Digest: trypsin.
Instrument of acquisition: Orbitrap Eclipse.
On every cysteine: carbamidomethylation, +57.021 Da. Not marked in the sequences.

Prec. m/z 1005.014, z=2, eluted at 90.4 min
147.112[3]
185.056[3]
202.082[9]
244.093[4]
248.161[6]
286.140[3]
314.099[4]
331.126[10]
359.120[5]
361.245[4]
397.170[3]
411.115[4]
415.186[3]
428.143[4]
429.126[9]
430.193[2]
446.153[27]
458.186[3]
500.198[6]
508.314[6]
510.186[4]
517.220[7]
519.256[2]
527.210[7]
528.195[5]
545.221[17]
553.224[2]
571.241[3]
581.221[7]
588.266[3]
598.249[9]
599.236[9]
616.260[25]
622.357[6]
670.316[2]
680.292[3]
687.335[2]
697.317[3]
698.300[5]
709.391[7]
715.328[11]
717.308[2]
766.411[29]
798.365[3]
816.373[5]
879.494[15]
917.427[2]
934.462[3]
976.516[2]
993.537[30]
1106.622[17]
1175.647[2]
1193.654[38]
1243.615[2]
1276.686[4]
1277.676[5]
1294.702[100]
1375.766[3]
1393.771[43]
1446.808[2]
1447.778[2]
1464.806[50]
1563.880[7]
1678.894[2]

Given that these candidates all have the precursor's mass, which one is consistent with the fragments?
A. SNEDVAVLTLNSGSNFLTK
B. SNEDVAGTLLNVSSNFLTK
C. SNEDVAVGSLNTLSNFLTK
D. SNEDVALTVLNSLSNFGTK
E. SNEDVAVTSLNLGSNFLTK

E, which is SNEDVAVTSLNLGSNFLTK.

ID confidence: confident
What each peak is:
ion	m/z
y1+	147.112
y2+	248.161
y3+	361.245
y4+	508.314
y5+	622.357
y6+	709.391
y7+	766.411
y8+	879.494
y9+	993.537
y10+	1106.622
y11+	1193.654
y12+	1294.702
y13+	1393.771
y14+	1464.806
y15+	1563.880
y16+	1678.894
b2+	202.082
b3+	331.126
b4+	446.153
b5+	545.221
b6+	616.260
b7+	715.328
b8+	816.373
b12+	1243.615
y9-NH3+	976.516
y11-H2O+	1175.647
y12-H2O+	1276.686
y12-NH3+	1277.676
y13-H2O+	1375.766
y14-H2O+	1446.808
y14-NH3+	1447.778
b2-NH3+	185.056
b3-NH3+	314.099
b4-H2O+	428.143
b4-NH3+	429.126
b5-H2O+	527.210
b5-NH3+	528.195
b6-H2O+	598.249
b6-NH3+	599.236
b7-H2O+	697.317
b7-NH3+	698.300
b8-H2O+	798.365
a6+	588.266
a7+	687.335
int(NE)	244.093
int(DVA)	286.140
int(NED)	359.120
int(EDVA)	415.186
int(NEDV)	458.186